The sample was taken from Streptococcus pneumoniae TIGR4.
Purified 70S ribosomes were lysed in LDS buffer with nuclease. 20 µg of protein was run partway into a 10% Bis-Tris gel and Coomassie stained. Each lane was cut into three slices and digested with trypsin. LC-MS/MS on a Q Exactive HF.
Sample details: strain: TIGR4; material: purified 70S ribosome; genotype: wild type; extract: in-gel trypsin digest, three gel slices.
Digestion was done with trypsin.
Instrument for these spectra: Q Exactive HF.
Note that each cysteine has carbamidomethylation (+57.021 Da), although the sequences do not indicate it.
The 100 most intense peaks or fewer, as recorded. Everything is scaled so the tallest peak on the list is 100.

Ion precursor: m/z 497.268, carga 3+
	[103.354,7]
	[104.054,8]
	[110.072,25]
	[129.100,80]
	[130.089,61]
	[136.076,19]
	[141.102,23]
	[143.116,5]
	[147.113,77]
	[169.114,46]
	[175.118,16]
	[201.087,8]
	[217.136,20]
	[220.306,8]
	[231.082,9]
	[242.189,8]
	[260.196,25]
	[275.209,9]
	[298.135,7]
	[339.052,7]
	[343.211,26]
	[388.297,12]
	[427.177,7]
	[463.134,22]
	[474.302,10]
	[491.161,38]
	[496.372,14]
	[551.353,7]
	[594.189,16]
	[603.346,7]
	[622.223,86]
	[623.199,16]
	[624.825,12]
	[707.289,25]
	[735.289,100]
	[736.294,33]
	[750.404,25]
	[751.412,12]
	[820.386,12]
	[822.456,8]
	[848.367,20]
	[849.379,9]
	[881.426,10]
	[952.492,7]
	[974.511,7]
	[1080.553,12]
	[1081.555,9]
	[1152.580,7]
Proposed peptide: AGLPAEEAEAYLKK (high, 99%)
Chemical formula: C67H108N16O22; Matched intensity: 14%; Cleavages seen: 5 of 13; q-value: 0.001; Protein: Penicillin-binding protein 2B (penA, P0A3M5); Position in protein: 242-255; Organism: Streptococcus pneumoniae
Labelled peaks:
m/z 147.113: y1+
m/z 136.076: imm(Y)
m/z 624.825: y11++
m/z 1080.553: y9+
m/z 1081.555: y9+ iso1
m/z 275.209: y2+
m/z 551.353: y4+